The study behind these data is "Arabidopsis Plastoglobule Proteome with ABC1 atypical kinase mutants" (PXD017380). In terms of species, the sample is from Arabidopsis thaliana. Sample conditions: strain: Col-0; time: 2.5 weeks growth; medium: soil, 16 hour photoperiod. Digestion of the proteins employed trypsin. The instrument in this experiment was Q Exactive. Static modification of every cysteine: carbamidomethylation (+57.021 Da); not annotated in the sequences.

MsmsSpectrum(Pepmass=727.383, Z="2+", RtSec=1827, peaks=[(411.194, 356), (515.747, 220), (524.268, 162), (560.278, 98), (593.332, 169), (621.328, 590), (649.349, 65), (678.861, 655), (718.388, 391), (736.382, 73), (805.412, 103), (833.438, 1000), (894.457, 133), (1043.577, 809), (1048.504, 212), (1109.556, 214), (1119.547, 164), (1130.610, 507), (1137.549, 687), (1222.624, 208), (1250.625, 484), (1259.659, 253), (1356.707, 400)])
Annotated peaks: 833.438 y9; 1043.577 y11; 1137.549 b12; 678.861 y14^2; 621.328 b6; 1130.610 y12; 1250.625 b13; 1356.707 y14; 718.388 b7; 411.194 b4; 1259.659 y13; 1109.556 a12; 1048.504 b11-H2O; 593.332 a6; 1119.547 b12-H2O; 805.412 b8; 736.382 y8; 649.349 y7
Assignment: PPESPLPSSSSALGK
Reliability: 99%
Bonds covered: 9 of 14
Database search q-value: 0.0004
Protein: Protein RESISTANCE TO PHYTOPHTHORA 1, chloroplastic (RPH1, Q9ZU82)
Protein's organism: Arabidopsis thaliana
Specificity: one end was not made by the enzyme
Residues whose order the peaks leave open: P5-L6, S9-A12, G14-K15